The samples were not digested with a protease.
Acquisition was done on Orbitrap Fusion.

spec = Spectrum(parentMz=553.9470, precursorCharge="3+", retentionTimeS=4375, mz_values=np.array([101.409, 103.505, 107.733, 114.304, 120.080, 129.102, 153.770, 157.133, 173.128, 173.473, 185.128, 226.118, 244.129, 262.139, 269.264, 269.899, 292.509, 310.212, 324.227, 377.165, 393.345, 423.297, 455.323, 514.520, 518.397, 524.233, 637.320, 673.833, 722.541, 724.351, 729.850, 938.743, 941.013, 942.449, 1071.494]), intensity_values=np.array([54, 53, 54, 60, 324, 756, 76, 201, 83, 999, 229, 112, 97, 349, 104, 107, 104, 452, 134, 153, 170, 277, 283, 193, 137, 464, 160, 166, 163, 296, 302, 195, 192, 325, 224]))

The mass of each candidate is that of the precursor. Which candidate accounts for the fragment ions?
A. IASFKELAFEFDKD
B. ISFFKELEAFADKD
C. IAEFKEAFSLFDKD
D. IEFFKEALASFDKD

Candidate C: IAEFKEAFSLFDKD. Matches (b and y ions) = 4 for A, 2 for B, 9 for C and 3 for D.

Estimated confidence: very strong, 99%
Peak identities: 120.08: imm F, 157.13: a_2, 185.13: b_2, 244.13: y_2-H2O, 262.14: y_2, 377.17: y_3, 524.23: y_4, 637.32: y_5, 673.83: y_11(2+), 724.35: y_6, 942.45: y_8, 1071.49: y_9